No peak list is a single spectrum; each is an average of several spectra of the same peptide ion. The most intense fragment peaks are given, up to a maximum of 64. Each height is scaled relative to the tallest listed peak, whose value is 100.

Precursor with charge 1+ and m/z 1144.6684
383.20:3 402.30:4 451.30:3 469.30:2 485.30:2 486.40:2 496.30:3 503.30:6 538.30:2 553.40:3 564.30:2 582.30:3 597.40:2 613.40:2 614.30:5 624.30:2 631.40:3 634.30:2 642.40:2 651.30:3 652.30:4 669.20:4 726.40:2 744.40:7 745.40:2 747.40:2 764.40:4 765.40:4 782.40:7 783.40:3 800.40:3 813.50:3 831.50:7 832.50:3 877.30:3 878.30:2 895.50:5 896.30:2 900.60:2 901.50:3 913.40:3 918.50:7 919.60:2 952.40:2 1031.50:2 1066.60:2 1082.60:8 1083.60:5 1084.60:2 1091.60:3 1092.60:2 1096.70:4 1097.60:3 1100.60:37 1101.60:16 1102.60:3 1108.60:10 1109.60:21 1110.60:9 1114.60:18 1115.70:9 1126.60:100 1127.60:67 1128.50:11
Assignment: LISSLQTGIGR
Assignment confidence: confident
Other possibilities: nothing close
Mods: none
Molecular formula: C49H89N15O16
Calculated monoisotopic mass: 1143.6612 Da
Backbone bonds with an ion: 0 of 10
From protein: Vitellogenin-1 (VTG1, P87498)
Taxon: Gallus gallus
Stretches of unproven order: L1-R11
Annotated peaks:
- y6-H2O, 613.40
- precursor-H2O, 1126.60

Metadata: Species sampled: Gallus gallus. Fragmented by CID. MS2 resolution: low (0.5 m/z tolerance).